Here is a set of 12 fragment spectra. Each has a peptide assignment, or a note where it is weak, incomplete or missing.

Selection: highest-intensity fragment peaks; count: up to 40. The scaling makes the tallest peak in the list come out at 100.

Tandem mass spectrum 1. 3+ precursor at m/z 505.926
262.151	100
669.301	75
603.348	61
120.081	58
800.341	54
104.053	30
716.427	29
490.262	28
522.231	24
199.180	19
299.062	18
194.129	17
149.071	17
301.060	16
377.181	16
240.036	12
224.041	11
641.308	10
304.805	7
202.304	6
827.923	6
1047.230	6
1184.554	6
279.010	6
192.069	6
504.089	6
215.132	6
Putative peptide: unidentified

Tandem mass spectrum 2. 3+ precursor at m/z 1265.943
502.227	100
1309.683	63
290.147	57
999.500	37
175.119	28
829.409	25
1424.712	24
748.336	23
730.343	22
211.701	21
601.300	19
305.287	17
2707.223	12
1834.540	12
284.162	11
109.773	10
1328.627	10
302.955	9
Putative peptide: STLFNAITQAGAESANYPFC[+71.0371]TIDPNVGIVEVPDDR
How sure: 0.90
Fragment matches: 175.119 (y1), 284.162 (b3-H2O), 290.147 (y2), 502.227 (y4), 601.300 (y5), 730.343 (y6), 748.336 (internal-PFC[+71.0371]TID), 829.409 (y7), 1309.683 (y12), 1424.712 (y13)

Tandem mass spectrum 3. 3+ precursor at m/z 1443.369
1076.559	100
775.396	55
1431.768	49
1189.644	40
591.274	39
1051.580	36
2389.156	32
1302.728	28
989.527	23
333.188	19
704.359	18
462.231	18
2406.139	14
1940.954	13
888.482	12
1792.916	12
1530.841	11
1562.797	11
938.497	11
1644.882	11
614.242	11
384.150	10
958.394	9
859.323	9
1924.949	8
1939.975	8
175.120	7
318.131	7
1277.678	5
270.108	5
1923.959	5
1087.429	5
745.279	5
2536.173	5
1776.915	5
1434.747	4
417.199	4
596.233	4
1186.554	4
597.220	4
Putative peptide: TTDVTGIIHLPEGVEMVM[Oxidation]PGDNTEMNVELISTIAIEEGTR
How sure: 0.80
Runners-up: TTDVTGIIHLPEGVEMVMPGDNTEM[Oxidation]NVELISTIAIEEGTR (0.10); TTDVTGIIHLPEGVEM[Oxidation]VMPGDNTEMNVELISTIAIEEGTR (0.05)
Same sequence; the site is what is uncertain.
Fragment matches (best match): 175.120 (y1), 270.108 (internal-PGD), 318.131 (b3), 333.188 (y3), 384.150 (internal-PGDN), 417.199 (b4), 462.231 (y4), 591.274 (y5), 614.242 (internal-PGDNTE), 704.359 (y6), 775.396 (y7), 888.482 (y8), 938.497 (b9), 989.527 (y9), 1051.580 (b10), 1076.559 (y10), 1189.644 (y11), 1277.678 (b12), 1302.728 (y12), 1431.768 (y13), 1530.841 (y14), 1562.797 (b15), 1644.882 (y15), 1792.916 (b17), 1924.949 (b36-H2O²⁺), 2389.156 (y22), 2406.139 (b23-H2O), 2536.173 (y23)

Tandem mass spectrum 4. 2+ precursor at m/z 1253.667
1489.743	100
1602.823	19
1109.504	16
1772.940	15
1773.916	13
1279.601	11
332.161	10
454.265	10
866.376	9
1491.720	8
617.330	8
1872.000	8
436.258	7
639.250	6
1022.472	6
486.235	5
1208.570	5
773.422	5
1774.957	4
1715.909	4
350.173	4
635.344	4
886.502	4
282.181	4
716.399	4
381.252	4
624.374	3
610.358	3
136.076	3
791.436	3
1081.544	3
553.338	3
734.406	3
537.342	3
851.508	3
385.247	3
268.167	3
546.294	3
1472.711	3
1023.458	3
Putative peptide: YSVLTAVGLLPIAVSGVNIDDMMK
How sure: 0.99
Fragment matches: 136.076 (immonium Y), 282.181 (internal-PIA), 332.161 (b3-H2O), 350.173 (b3), 381.252 (internal-GLLP), 385.247 (internal-VLTA), 546.294 (b5-H2O), 617.330 (b6-H2O), 635.344 (b6), 639.250 (y5), 716.399 (b7-H2O), 734.406 (b7), 773.422 (b8-H2O), 791.436 (b8), 866.376 (y7), 886.502 (b9-H2O), 1022.472 (y9), 1109.504 (y10), 1208.570 (y11), 1279.601 (y12), 1472.711 (y14-NH3), 1489.743 (y14), 1602.823 (y15), 1715.909 (y16), 1772.940 (y17), 1872.000 (y18)

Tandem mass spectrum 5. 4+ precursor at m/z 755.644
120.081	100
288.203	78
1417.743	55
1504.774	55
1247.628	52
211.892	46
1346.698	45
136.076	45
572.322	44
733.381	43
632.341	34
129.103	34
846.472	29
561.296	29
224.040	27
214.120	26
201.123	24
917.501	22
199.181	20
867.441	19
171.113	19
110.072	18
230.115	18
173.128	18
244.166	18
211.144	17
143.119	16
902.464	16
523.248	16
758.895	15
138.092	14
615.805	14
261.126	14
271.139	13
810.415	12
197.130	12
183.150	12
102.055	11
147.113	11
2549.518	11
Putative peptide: GHHLFAQANSLAVAVIDDELALTASADIR selected as M+1
How sure: 0.85
Fragment matches: 102.055 (immonium E), 110.072 (immonium H), 120.081 (immonium F), 143.119 (internal-AV-CO), 171.113 (internal-AV), 173.128 (internal-SL-CO), 201.123 (internal-SL), 230.115 (internal-ASA), 271.139 (internal-AQA), 288.203 (y2), 523.248 (b10-H2O²⁺), 561.296 (y5), 615.805 (b12-NH3²⁺), 632.341 (y6), 733.381 (y7), 758.895 (b15²⁺), 846.472 (y8), 917.501 (y9), 1247.628 (b12), 1346.698 (b13), 1417.743 (b14)

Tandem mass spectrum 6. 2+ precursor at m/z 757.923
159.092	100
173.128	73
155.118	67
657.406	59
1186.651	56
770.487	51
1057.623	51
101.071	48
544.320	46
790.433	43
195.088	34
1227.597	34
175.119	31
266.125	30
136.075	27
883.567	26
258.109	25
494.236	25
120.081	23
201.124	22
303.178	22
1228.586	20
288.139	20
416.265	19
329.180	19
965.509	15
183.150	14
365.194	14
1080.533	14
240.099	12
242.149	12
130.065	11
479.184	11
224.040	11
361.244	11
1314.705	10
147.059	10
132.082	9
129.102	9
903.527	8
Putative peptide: SLQEC[+71.0371]ILLQLQR
How sure: 0.90
Fragment matches: 101.071 (immonium Q), 173.128 (a2), 175.119 (y1), 201.124 (b2), 240.099 (internal-QE-H2O), 242.149 (internal-LQ), 258.109 (internal-QE), 288.139 (internal-C[+71.0371]I), 303.178 (y2), 329.180 (b3), 416.265 (y3), 544.320 (y4), 657.406 (y5), 770.487 (y6), 883.567 (y7), 1057.623 (y8), 1186.651 (y9), 1314.705 (y10)

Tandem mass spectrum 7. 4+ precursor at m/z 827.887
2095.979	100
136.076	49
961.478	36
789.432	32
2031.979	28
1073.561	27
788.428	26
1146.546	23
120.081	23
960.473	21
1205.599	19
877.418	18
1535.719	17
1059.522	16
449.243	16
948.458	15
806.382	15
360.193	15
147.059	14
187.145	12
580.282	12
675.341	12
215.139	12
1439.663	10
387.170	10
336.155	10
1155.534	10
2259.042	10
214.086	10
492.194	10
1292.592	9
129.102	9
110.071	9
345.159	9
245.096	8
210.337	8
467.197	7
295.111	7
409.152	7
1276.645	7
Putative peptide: IGC[+71.0371]M[+15.9949]IAATTTYPM[+15.9949]TSKPEDVFAAMENERK
How sure: 0.90
Fragment matches: 120.081 (immonium F), 129.102 (y1-H2O), 136.076 (immonium Y), 245.096 (internal-PM[+15.9949]), 345.159 (b3), 492.194 (b4), 675.341 (y5), 806.382 (y6), 877.418 (y7), 948.458 (y8), 1292.592 (b12-H2O), 1535.719 (y13), 2031.979 (y18-CH4SO), 2095.979 (y18), 2259.042 (y19)

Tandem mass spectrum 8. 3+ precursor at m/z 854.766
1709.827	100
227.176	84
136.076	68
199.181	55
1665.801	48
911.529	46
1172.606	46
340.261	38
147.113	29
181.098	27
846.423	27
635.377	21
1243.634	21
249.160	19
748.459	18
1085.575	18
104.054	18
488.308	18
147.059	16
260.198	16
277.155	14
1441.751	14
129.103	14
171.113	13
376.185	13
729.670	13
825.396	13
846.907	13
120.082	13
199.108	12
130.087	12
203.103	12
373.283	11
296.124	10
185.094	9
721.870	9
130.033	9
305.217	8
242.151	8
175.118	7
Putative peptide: LLLYTDGVMDPTASC[+71.0371]YLFDLLK
How sure: 0.90
Fragment matches: 104.054 (immonium M), 120.082 (immonium F), 129.103 (y1-H2O), 130.087 (y1-NH3), 136.076 (immonium Y), 147.113 (y1), 171.113 (internal-PT-CO), 181.098 (internal-PT-H2O), 199.108 (internal-PT), 199.181 (a2), 227.176 (b2), 249.160 (internal-LY-CO), 260.198 (y2), 277.155 (internal-LY), 340.261 (b3), 373.283 (y3), 376.185 (internal-LFD), 488.308 (y4), 635.377 (y5), 748.459 (y6), 911.529 (y7), 1085.575 (y8), 1172.606 (y9), 1243.634 (y10), 1441.751 (y12)

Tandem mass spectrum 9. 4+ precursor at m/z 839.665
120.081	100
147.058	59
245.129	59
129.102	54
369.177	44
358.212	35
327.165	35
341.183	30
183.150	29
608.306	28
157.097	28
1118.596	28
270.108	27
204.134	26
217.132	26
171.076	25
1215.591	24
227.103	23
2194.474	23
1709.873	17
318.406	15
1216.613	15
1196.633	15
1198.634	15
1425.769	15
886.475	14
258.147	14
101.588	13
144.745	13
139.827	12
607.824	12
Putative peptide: GVTSPETTFSTC[+71.0371]FGSPFLPLPAHVYAEMLGK
How sure: 0.60
Fragment matches: 120.081 (immonium F), 129.102 (a2), 157.097 (b2), 204.134 (y2), 258.147 (b3), 327.165 (b4-H2O), 358.212 (internal-PFL), 608.306 (y11²⁺), 1425.769 (y13)

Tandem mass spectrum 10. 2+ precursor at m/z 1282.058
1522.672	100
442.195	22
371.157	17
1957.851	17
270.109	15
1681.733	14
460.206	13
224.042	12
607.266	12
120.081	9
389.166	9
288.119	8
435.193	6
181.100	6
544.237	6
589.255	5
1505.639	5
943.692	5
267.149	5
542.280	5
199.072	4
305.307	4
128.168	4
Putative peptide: DTATAFFEGTPGYEEQMFGEHAK
How sure: 0.60
Fragment matches: 120.081 (immonium F), 199.072 (b2-H2O), 270.109 (b3-H2O), 288.119 (b3), 371.157 (b4-H2O), 389.166 (b4), 442.195 (b5-H2O), 460.206 (b5), 589.255 (b6-H2O), 607.266 (b6), 1505.639 (y13-NH3), 1522.672 (y13)

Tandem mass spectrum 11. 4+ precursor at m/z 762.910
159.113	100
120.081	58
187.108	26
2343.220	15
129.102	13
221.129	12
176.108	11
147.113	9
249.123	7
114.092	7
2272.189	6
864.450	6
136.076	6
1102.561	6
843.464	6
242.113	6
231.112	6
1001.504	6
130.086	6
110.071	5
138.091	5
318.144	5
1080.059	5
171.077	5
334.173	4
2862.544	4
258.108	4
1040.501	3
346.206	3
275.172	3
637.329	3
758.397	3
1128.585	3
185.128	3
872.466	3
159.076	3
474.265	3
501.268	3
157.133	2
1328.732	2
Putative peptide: SVFTSALANETNKPIFLITHNLYQAQK
How sure: 0.99
Fragment matches: 110.071 (immonium H), 120.081 (immonium F), 129.102 (y1-H2O), 130.086 (y1-NH3), 136.076 (immonium Y), 138.091 (y2²⁺), 147.113 (y1), 157.133 (internal-AL-CO), 159.076 (internal-SA), 159.113 (a2), 185.128 (internal-AL), 187.108 (b2), 221.129 (internal-FT-CO), 231.112 (internal-FT-H2O), 249.123 (internal-FT), 275.172 (y2), 334.173 (b3), 346.206 (y3), 474.265 (y4), 501.268 (y8²⁺), 637.329 (y5), 758.397 (p-H2O⁴⁺), 843.464 (y14²⁺), 864.450 (y7), 1001.504 (y8), 1102.561 (y9), 1328.732 (y11), 2272.189 (y19), 2343.220 (y20), 2862.544 (y25)

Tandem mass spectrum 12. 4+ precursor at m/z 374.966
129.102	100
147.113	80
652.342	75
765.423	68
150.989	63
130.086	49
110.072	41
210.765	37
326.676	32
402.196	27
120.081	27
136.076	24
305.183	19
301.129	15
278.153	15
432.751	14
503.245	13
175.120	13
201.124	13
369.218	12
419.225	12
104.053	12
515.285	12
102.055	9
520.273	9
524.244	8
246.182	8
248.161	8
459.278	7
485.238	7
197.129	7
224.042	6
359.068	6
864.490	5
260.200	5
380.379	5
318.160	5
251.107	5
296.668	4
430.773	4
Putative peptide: KLSADHLVITNGTK
How sure: 0.99
Fragment matches: 110.072 (immonium H), 129.102 (y1-H2O), 130.086 (y1-NH3), 147.113 (y1), 201.124 (internal-LS), 248.161 (y2), 305.183 (y3), 318.160 (b6-NH3²⁺), 326.676 (b6²⁺), 402.196 (y4-NH3), 419.225 (y4), 432.751 (b8²⁺), 503.245 (y5-NH3), 515.285 (b5), 520.273 (y5), 652.342 (b6), 765.423 (b7), 864.490 (b8)

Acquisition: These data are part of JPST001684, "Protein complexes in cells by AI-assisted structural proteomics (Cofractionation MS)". Source organism: Bacillus subtilis subsp. subtilis str. 168. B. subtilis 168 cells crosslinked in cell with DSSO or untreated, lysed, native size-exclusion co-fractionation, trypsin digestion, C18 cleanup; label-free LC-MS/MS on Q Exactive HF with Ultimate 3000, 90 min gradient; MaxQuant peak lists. The digestion used trypsin.